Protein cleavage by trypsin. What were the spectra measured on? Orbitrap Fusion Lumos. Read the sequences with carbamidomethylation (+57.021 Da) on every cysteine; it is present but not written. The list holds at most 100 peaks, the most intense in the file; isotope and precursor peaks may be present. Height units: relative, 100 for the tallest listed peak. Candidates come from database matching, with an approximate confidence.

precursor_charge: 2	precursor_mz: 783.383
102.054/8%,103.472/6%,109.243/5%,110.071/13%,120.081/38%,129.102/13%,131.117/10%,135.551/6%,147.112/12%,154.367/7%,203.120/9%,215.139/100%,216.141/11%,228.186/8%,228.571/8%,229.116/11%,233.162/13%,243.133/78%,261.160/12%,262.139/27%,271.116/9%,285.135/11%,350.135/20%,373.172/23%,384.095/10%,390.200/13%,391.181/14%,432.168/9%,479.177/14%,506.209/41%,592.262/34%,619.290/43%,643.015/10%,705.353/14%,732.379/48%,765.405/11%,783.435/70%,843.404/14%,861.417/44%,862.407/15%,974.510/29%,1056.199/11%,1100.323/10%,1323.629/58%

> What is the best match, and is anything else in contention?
{"LESDFLEIIDEDK": "99%"}

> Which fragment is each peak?
102.054 E immonium, 120.081 F immonium, 129.102 y1-H2O, 147.112 y1, 215.139 a2, 216.141 a2 13C, 229.116 internal-ID, 233.162 internal-FL-CO, 243.133 b2, 261.160 internal-FL, 262.139 y2, 350.135 internal-SDF, 373.172 y3-H2O, 390.200 internal-FLE, 391.181 y3, 479.177 internal-ESDF, 506.209 y4, 592.262 b5, 619.290 y5, 705.353 b6, 732.379 y6, 843.404 y7-H2O, 861.417 y7, 974.510 y8, 1323.629 y11

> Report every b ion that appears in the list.
b2, b5 and b6.